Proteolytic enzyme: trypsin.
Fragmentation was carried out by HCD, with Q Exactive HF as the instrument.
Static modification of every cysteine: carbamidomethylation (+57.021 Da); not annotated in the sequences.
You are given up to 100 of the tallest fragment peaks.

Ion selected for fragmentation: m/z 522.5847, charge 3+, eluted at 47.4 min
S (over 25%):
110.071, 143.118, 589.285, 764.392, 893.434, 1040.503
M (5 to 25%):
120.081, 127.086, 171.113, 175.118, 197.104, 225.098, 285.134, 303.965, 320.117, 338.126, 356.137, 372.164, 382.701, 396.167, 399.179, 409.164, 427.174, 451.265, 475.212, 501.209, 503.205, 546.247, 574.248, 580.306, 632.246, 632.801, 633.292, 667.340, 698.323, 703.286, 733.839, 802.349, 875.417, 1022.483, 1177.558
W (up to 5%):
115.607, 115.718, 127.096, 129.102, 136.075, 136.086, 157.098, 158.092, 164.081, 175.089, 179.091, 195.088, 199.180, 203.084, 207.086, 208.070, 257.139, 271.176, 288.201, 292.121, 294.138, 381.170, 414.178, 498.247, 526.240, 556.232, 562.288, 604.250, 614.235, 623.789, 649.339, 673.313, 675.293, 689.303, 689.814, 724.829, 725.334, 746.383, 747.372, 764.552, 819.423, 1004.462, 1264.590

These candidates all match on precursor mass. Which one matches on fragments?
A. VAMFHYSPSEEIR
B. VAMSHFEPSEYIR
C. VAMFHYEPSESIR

B
The counts of b and y ions that match are 7 for A, 19 for B and 7 for C.

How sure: 99%
Fragment assignments:
y(1): 175.118
y(2): 288.201
y(3): 451.265
y(4): 580.306
y(5): 667.340
y(6): 764.392
y(6)++: 382.701
y(7): 893.434
y(8): 1040.503
y(9): 1177.558
y(9)++: 589.285
y(10): 1264.590
y(10)++: 632.801
y(11)++: 698.323
y(12)++: 733.839
b(2): 171.113
b(5): 526.240
b(6): 673.313
b(7): 802.349
y(1)-NH3: 158.092
y(2)-NH3: 271.176
y(6)-H2O: 746.383
y(6)-NH3: 747.372
y(7)-H2O: 875.417
y(8)-H2O: 1022.483
y(10)-H2O++: 623.789
y(11)-NH3++: 689.814
y(12)-H2O++: 724.829
y(12)-NH3++: 725.334
a(2): 143.118
a(5): 498.247
internal AM-CO: 175.089
internal SH-CO: 197.104
internal AM: 203.084
internal SH-H2O: 207.086
internal SH: 225.098
internal HF-CO: 257.139
internal HF: 285.134
internal MSH-H2O: 338.126
internal MSH: 356.137
internal SHF: 372.164
internal HFE-H2O: 396.167
internal HFE: 414.178
internal AMSH: 427.174
internal SHFE: 501.209
internal MSHF: 503.205
Imm-H: 110.071
Imm-F: 120.081
Imm-Y: 136.075